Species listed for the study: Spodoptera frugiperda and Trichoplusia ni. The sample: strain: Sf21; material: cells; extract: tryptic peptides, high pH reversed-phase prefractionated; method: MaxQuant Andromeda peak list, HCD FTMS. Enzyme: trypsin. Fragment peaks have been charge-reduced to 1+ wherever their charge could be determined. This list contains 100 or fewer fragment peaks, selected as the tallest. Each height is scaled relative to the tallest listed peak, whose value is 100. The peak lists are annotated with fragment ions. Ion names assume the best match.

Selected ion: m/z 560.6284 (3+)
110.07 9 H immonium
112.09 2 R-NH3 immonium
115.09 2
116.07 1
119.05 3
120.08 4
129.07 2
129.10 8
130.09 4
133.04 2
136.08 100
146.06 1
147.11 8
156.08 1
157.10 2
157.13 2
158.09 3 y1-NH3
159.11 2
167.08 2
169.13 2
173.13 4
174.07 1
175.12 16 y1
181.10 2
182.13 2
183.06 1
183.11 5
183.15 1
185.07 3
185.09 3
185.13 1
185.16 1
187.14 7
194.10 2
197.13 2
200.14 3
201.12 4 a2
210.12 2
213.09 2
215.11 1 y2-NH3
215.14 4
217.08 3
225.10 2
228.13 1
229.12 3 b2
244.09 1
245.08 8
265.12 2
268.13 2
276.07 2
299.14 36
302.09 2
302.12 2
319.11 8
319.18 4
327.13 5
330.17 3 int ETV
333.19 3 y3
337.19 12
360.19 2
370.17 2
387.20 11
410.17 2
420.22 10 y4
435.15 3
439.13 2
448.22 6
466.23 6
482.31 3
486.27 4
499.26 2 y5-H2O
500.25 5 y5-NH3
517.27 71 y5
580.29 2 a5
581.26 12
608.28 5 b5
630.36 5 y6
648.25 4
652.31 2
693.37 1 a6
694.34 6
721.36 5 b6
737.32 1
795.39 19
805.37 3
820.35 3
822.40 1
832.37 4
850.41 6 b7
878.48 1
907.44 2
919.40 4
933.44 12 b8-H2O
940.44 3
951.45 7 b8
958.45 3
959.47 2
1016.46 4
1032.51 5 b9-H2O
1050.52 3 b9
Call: LDQNHLETVIPSTGR
Probability: 99%
Other possibilities: none
Formula: C71H118N22O25 | Theoretical neutral mass: 1678.8638 Da | Matched intensity: 32% | Bond coverage: 10 of 14 | Observed mass: 1678.863 Da